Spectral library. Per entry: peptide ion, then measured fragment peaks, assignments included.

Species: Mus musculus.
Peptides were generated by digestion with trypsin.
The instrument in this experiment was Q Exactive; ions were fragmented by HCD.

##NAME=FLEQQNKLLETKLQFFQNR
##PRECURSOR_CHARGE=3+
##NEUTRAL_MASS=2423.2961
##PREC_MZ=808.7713
#Ion m/z | Relative intensity | ion
175.118 | 264 | y1
187.143 | 581 | 
197.128 | 75 | 
198.086 | 78 | 
201.123 | 93 | 
215.138 | 286 | int. LE-CO
218.149 | 92 | 
226.117 | 81 | 
230.149 | 195 | int. TK
233.164 | 999 | a2
240.097 | 207 | int. EQ-H2O
242.149 | 110 | int. LQ
243.133 | 147 | int. LE
257.124 | 74 | int. QQ
258.107 | 109 | int. EQ
259.091 | 91 | 
261.159 | 397 | b2
289.161 | 105 | y2
344.180 | 120 | int. LET
368.155 | 75 | 
378.179 | 237 | 
390.201 | 104 | b3
417.219 | 139 | y3
473.223 | 137 | 
491.263 | 222 | 
540.800 | 93 | y8^2
564.287 | 340 | y4
591.322 | 105 | y9^2
604.347 | 126 | 
673.368 | 74 | 
711.355 | 680 | y5
721.335 | 274 | 
777.417 | 126 | 
787.434 | 81 | 
821.404 | 77 | 
822.385 | 145 | y6-NH3
833.479 | 81 | 
839.413 | 936 | y6
886.480 | 73 | 
889.996 | 88 | y14^2
903.507 | 82 | 
945.514 | 137 | y15-NH3^2
952.497 | 981 | y7
954.027 | 85 | y15^2
983.540 | 72 | 
1001.540 | 168 | b8
1009.548 | 148 | y16-NH3^2
1014.538 | 82 | 
1018.054 | 80 | y16^2
1031.568 | 101 | 
1039.469 | 82 | 
1073.573 | 99 | y17-H2O^2
1080.594 | 207 | y8
1082.579 | 202 | y17^2
1114.628 | 73 | b9
1126.496 | 100 | 
1144.648 | 86 | 
1181.641 | 225 | y9
1243.669 | 84 | b10
1310.684 | 218 | y10
1349.620 | 103 | 
1359.732 | 96 | 
1423.765 | 196 | y11
1536.848 | 125 | y12
$$$$
Estimated probability: 0.99